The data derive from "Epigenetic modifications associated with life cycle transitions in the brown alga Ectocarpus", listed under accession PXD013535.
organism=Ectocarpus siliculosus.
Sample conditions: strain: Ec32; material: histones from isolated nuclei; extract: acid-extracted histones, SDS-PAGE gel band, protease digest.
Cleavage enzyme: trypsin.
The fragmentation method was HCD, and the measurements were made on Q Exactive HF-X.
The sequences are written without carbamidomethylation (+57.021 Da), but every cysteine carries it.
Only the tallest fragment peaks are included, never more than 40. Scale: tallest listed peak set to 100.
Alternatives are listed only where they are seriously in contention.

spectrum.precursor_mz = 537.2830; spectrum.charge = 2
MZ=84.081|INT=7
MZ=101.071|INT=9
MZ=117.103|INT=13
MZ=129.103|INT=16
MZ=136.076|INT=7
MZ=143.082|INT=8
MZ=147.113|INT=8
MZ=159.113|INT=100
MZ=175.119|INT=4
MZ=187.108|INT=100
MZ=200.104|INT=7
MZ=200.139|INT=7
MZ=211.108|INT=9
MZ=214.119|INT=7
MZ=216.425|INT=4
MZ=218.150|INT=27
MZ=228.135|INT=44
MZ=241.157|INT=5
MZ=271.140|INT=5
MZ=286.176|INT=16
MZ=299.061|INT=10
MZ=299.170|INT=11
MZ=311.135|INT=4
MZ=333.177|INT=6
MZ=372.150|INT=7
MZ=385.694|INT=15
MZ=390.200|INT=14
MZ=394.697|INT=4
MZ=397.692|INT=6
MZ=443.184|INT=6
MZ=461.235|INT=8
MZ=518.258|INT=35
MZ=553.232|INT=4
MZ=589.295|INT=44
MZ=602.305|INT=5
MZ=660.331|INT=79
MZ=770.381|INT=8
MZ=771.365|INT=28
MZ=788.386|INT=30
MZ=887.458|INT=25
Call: SVVQAAGAGDAK - confident, 99%
Mods: none
Elemental formula: C44H76N14O17
Monoisotopic mass: 1072.5513 Da
Precursor error: +0.1 ppm
Intensity explained: 88%
Bond coverage: 10 of 11
Protein match: Imm downregulated 23 (Esi_0085_0010, D7G7Q2)
Position in protein: 135-146
Precursor neutral mass: 1072.551 Da
Ion assignments: {"84.081": "immonium K-NH3", "101.071": "immonium Q", "129.103": "y1-H2O", "143.082": "internal-AA", "147.113": "y1", "159.113": "a2", "187.108": "b2", "200.104": "internal-QA", "200.139": "y2-H2O", "218.150": "y2", "228.135": "internal-VQ", "271.140": "internal-QAA", "286.176": "b3", "299.170": "internal-VQA", "333.177": "y3", "385.694": "y9-H2O^2", "390.200": "y4", "394.697": "y9^2", "461.235": "y5", "518.258": "y6", "589.295": "y7", "660.331": "y8", "770.381": "y9-H2O", "771.365": "y9-NH3", "788.386": "y9", "887.458": "y10"}